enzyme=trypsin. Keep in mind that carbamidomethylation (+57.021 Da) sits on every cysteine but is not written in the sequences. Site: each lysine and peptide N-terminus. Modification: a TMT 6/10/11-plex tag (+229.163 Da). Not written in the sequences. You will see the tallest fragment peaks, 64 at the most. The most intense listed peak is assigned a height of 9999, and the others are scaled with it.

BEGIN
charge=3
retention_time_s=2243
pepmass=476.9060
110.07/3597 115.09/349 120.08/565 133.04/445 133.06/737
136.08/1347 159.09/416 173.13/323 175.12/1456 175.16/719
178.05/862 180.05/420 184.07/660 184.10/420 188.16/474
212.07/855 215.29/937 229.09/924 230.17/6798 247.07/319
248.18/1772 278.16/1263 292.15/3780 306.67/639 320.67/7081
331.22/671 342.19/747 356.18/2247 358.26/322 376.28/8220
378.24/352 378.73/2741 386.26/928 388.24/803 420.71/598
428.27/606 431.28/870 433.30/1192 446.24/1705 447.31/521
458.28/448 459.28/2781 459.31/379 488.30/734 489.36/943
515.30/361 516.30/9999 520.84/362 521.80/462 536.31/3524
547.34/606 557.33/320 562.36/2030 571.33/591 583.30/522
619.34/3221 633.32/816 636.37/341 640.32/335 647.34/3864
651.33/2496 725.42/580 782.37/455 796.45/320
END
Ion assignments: y1+ at 376.28 | y2+ at 536.31 | y3+ at 651.33 | y4+ at 782.37 | b1+ at 331.22 | b2+ at 388.24 | b3+ at 459.28 | b4+ at 516.30 | b5+ at 647.34 | y1-H2O+ at 358.26 | y3-H2O+ at 633.32 | a3+ at 431.28 | a4+ at 488.30 | a5+ at 619.34 | immonium C(cam) at 133.04 | whole tag at 230.17
Peptide call: TGAGMMDCK 0.99
Elemental formula: C52[13C]8H103N13[15N]2O18S3; Precursor error: -1.1 ppm; Explained intensity: 48%; Measured neutral mass: 1427.696 Da